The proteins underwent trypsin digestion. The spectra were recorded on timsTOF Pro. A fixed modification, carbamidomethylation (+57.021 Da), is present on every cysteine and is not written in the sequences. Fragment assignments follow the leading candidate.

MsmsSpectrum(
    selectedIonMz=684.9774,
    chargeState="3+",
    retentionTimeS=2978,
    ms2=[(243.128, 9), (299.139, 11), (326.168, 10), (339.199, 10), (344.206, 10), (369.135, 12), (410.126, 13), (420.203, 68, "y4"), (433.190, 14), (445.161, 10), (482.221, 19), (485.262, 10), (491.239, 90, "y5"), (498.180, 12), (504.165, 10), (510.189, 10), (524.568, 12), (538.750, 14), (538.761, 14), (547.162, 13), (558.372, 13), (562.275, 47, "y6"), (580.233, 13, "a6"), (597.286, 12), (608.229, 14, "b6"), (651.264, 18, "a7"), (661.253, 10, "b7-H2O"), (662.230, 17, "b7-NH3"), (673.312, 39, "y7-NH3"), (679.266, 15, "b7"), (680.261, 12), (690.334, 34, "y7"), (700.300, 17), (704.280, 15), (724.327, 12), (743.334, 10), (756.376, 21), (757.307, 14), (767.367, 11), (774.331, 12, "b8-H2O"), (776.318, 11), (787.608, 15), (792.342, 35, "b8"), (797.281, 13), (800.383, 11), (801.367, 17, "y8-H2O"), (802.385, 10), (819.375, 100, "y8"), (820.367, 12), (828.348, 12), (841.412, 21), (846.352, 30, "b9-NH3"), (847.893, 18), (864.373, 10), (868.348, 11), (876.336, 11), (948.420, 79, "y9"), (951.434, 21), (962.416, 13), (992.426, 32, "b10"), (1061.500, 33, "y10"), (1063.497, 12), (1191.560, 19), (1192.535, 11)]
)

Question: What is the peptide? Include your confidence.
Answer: {"YSNDGAALAELEEQAASADK": 0.99}

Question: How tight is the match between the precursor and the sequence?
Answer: Calculated m/z: 684.9834; error: -8.8 ppm.